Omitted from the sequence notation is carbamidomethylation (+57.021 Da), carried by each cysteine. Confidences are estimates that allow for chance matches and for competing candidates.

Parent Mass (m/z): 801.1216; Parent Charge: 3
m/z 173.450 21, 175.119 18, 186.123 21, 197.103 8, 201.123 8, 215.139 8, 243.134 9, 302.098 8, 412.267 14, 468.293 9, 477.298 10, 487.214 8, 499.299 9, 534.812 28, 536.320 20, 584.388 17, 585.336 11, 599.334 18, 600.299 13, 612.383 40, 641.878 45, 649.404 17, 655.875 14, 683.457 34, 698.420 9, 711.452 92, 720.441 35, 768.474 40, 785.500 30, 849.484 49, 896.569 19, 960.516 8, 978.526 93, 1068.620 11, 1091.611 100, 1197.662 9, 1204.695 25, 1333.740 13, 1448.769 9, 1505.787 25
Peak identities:
m/z 175.119: y1
m/z 536.320: y4
m/z 649.404: y5
m/z 720.441: y6
m/z 849.484: y7
m/z 978.526: y8
m/z 1091.611: y9
m/z 1204.695: y10
m/z 1333.740: y11
m/z 1448.769: y12
m/z 1505.787: y13
m/z 412.267: b4
m/z 499.299: b5
m/z 612.383: b6
m/z 711.452: b7
m/z 768.474: b8
m/z 896.569: b9
m/z 477.298: b10^2+
m/z 1068.620: b11
m/z 534.812: b11^2+
m/z 1197.662: b12
m/z 599.334: b12^2+
m/z 655.875: b13^2+
m/z 186.123: y3-18^2+
m/z 960.516: y8-18
m/z 197.103: b2-17
m/z 468.293: b10-18^2+
m/z 584.388: a6
m/z 683.457: a7
m/z 201.123: int. SL
m/z 215.139: int. LT
m/z 243.134: int. EI
m/z 302.098: int. GDE
Likeliest peptide: GRVVSLVGKGDEIIEEALFLTR
Posterior probability: 0.99
Modifications: none | Mass error: +2.2 ppm | Explained intensity: 86% | Bonds covered: 16 of 21 | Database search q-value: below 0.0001 | From protein: Pyridine nucleotide-disulfide oxidoreductase (trxB2, D5RD10) | Species: Fusobacterium nucleatum | Observed mass: 2400.343 Da

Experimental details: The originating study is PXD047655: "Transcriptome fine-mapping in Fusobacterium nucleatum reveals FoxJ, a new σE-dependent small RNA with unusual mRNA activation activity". The sample was obtained from Fusobacterium nucleatum subsp. nucleatum ATCC 23726. The study maps transcript 5' and 3' ends in Fusobacterium nucleatum and characterises FoxJ, a sigma E-dependent small RNA. Proteomics compared cells overexpressing FoxJ from a plasmid with empty-plasmid controls, by analysis of an excised SDS gel band and by label-free total proteome analysis. Experimental condition: strain: ATCC 23726; material: cells; genome: NZ_CP028109.1. The protease used was trypsin. The fragmentation method was HCD, and the measurements were made on Orbitrap Fusion.